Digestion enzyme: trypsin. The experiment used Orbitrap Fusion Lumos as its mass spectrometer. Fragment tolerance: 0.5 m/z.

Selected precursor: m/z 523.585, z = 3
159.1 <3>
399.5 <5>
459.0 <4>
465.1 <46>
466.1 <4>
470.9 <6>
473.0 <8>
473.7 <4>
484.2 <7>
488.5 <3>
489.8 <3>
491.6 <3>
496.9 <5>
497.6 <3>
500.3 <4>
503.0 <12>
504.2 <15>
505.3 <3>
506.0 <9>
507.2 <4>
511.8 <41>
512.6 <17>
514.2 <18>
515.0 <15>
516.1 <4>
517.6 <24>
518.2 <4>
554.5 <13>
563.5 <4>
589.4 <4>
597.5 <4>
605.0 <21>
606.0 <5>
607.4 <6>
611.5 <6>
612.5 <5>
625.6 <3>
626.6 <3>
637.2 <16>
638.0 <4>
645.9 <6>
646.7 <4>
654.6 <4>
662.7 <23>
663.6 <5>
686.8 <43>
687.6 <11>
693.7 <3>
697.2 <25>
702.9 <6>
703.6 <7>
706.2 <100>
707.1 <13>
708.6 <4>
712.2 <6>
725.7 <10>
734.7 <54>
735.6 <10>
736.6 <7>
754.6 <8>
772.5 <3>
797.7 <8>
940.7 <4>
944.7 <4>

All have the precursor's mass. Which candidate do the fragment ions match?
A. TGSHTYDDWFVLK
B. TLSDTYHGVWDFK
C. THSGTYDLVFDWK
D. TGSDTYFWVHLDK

TGSDTYFWVHLDK, choice D.

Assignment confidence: near certain
Fragment matches: y5 (611.5), y7 (944.7), y7^2+ (473.0), y8^2+ (554.5), y9^2+ (605.0), y10^2+ (662.7), y11^2+ (706.2), y12^2+ (734.7), b7 (772.5), y11-H2O^3+ (465.1), y11-H2O^2+ or y11-NH3^2+ (697.2), precursor-H2O^3+ (517.6)